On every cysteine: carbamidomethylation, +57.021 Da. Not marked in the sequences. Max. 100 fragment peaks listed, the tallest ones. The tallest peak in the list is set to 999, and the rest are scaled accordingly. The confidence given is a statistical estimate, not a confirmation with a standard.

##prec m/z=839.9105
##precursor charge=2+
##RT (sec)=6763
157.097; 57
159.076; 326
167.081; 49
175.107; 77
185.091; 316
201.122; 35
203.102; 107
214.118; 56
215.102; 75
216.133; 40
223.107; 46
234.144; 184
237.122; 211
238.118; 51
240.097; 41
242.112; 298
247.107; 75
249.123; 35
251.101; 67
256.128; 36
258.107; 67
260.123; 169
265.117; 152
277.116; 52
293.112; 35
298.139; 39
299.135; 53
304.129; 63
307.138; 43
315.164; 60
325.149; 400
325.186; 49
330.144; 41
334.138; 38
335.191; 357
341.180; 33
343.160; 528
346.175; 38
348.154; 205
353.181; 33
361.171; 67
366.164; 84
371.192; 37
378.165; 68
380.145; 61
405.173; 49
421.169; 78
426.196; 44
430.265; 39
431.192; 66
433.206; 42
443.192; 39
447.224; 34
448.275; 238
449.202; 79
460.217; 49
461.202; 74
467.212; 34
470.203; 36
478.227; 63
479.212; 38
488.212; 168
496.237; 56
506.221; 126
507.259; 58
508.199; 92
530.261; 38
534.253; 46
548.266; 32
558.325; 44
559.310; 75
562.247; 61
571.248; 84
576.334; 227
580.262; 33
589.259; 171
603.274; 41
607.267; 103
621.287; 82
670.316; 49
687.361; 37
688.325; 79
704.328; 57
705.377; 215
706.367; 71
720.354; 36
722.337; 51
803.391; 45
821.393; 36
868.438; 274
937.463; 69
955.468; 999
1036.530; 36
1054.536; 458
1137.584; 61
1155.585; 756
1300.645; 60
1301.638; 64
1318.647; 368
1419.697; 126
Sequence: none found
Precursor neutral mass: 1677.806 Da

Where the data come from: Hand-picked colonies rinsed in filtered seawater, collected on 0.2 µm filters and flash frozen; SDS protein extraction, tube-gel trypsin digestion; 4 h C18 nanoLC gradient on a Q Exactive HF, MS1 m/z 380-1280, data-dependent acquisition. The sample: organism: Trichodesmium; material: colonies of mixed morphology; setting: open ocean surface, subtropical Atlantic; extract: SDS protein extract, tryptic digest. Proteins were subjected to digestion with trypsin. Analysis was carried out on Q Exactive HF.